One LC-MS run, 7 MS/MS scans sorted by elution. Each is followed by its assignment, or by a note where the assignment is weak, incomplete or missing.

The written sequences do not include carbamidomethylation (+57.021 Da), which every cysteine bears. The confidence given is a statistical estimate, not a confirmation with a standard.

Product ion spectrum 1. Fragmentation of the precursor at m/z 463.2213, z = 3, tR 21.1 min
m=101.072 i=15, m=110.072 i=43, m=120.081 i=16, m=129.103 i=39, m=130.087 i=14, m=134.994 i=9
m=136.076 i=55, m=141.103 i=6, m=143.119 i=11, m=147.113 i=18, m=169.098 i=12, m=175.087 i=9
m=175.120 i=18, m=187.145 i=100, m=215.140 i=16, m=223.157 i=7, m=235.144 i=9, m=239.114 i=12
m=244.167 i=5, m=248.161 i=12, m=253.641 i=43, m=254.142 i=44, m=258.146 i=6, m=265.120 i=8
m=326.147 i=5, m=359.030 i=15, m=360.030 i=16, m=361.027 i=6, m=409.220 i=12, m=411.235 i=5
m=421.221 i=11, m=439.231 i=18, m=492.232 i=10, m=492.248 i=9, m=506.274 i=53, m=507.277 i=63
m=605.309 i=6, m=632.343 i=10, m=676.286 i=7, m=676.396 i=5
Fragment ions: 101.072 imm(Q), 110.072 imm(H), 129.103 y1-H2O, 130.087 y1-NH3, 147.113 y1, 239.114 b2, 258.146 y2-NH3, 326.147 b3, 411.235 a4, 421.221 b4-H2O, 439.231 b4, 605.309 b6-H2O
Possible peptides:
- HTSLPSAW[Oxidation]GCQK [40%]

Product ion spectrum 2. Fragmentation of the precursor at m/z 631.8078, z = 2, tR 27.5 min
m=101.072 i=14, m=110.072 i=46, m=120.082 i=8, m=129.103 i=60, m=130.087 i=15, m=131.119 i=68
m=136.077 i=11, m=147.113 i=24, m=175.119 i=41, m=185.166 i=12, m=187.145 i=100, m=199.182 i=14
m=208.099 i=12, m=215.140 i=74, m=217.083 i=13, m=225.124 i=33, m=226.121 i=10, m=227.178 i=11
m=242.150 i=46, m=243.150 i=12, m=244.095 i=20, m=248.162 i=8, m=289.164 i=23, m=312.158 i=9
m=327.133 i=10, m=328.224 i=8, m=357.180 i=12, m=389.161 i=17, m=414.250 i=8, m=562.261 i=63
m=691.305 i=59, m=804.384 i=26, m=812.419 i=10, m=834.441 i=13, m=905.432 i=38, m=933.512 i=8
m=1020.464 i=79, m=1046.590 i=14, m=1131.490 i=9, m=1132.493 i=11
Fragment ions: 101.072 imm(Q), 175.119 y1, 187.145 TL-CO internal, 215.140 TL internal, 217.083 DT internal, 225.124 b2-NH3, 242.150 b2, 244.095 QD internal, 289.164 y2, 357.180 b3, 562.261 y5, 691.305 y6, 804.384 y7, 905.432 y8, 1020.464 y9, 1131.490 y10-NH3, 1132.493 y10-NH3 isotope
Possible peptides:
- LQDTLEGSENR as its M+1 isotope [99%]
Elemental formula: C50H84N16O22 | Protein's organism: Kuenenia stuttgartiensis

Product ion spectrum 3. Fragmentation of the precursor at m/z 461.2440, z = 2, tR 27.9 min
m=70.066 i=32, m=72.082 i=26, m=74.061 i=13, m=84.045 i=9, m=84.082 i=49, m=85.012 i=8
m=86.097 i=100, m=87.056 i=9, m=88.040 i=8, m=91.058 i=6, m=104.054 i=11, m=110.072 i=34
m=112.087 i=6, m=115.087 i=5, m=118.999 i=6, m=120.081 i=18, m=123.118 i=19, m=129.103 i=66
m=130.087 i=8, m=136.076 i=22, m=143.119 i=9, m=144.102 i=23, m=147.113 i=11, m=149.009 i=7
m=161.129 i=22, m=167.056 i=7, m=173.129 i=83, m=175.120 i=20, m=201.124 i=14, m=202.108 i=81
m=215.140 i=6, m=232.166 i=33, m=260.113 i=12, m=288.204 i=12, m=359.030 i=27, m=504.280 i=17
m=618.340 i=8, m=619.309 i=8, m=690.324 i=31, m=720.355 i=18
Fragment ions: 74.061 imm(T), 84.045 imm(E-H2O), 86.097 imm(L/I), 88.040 imm(D), 112.087 imm(R-NH3), 173.129 a2, 175.120 y1, 201.124 b2, 288.204 y2, 504.280 y4, 619.309 y5, 720.355 y6
Possible peptides:
- SLTDSELR as its M+1 isotope [85%]
Elemental formula: C37H65N11O16 | Protein's organism: Kuenenia stuttgartiensis

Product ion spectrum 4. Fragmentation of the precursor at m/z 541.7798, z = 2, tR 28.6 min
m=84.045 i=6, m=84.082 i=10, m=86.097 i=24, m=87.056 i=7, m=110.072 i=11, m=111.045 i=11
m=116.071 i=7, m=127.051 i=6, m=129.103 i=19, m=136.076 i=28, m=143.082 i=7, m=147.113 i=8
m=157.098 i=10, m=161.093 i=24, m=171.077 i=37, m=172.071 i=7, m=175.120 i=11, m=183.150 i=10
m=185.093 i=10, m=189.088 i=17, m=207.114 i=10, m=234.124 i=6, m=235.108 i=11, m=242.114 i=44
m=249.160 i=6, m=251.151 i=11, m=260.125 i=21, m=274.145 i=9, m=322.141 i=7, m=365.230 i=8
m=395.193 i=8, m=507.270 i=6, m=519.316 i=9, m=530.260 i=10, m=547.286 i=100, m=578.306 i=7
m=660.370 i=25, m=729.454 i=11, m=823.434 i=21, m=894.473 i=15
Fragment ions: 86.097 imm(L/I), 136.076 imm(Y), 157.098 PS-CO internal, 161.093 a2, 171.077 b2-H2O, 175.120 y1, 185.093 PS internal, 189.088 b2, 207.114 AY-CO internal, 235.108 AY internal, 242.114 b3-H2O, 260.125 b3, 274.145 y5++, 322.141 SAY internal, 530.260 y5-NH3, 547.286 y5, 660.370 y6, 823.434 y7, 894.473 y8
Possible peptides:
- TSAYLPSSTR [99%]
Elemental formula: C46H75N13O17 | Protein's organism: Kuenenia stuttgartiensis

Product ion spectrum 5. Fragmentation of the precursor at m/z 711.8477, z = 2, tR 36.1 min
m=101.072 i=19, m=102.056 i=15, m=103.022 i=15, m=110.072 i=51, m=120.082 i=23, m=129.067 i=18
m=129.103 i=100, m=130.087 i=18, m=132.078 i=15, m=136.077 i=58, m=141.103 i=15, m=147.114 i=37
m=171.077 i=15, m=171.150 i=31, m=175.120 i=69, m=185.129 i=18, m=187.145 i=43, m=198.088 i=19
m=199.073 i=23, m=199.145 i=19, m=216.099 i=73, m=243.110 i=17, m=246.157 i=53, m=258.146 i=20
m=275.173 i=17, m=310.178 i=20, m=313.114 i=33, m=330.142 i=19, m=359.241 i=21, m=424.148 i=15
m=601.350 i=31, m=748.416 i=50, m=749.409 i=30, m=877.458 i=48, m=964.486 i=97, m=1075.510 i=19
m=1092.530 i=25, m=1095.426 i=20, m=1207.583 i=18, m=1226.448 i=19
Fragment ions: 101.072 imm(Q), 102.056 imm(E), 120.082 imm(F), 175.120 y1, 185.129 IA internal, 198.088 b2-H2O, 199.073 b2-NH3, 216.099 b2, 243.110 NQ internal, 246.157 y2, 313.114 b3-NH3, 330.142 b3, 359.241 y3, 601.350 y5, 748.416 y6, 877.458 y7, 964.486 y8, 1075.510 y9-NH3
Possible peptides:
- TNNQSEFNQIAR as its M+1 isotope [99%]
Elemental formula: C58H92N20O22 | Protein's organism: Kuenenia stuttgartiensis

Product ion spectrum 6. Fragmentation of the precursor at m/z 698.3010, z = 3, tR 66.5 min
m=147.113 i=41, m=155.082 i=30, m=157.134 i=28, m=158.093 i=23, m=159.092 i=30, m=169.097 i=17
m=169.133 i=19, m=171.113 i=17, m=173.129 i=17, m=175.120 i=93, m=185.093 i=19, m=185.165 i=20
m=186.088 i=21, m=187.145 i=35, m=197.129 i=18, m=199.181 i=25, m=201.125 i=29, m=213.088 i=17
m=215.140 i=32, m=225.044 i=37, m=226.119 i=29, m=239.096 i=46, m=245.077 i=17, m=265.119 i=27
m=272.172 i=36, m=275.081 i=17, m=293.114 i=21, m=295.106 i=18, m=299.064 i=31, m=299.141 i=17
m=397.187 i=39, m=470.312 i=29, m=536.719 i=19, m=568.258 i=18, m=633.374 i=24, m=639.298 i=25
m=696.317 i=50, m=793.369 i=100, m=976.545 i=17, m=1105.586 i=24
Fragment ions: 158.093 y1-NH3, 175.120 y1, 226.119 PGA internal, 397.187 y7++, 568.258 y4, 639.298 y5, 696.317 b5, 793.369 y7
Possible peptides:
- KYMICNADEGDPGAFMDR as its M+3 isotope [65%]
- KYMICN[Deamidated]ADEGDPGAFMDR as its M+2 isotope [25%]
Protein's organism: Kuenenia stuttgartiensis

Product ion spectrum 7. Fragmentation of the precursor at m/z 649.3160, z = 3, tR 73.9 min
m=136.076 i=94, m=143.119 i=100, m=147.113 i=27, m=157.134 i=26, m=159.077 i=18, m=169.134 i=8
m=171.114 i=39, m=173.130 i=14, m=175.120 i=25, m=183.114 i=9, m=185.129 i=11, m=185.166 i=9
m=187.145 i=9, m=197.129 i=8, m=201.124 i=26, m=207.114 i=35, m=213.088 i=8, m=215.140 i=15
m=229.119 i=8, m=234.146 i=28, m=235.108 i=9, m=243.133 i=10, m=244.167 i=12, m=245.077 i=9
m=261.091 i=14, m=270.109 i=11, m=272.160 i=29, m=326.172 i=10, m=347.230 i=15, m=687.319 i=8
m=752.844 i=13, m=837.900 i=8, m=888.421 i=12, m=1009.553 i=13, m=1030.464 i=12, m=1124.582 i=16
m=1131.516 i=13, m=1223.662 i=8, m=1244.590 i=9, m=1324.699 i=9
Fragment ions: no ion series assigned
Possible peptides: unidentified

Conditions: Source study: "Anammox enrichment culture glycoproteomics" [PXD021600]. The study's record names Candidatus Kuenenia stuttgartensis and Candidatus Brocadia sapporoensis. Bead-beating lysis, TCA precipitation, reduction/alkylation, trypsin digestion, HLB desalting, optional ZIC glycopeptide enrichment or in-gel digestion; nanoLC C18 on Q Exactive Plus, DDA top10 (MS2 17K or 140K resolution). Sample conditions: material: enrichment culture biomass. Protease for the digest: trypsin. Fragmentation method: HCD.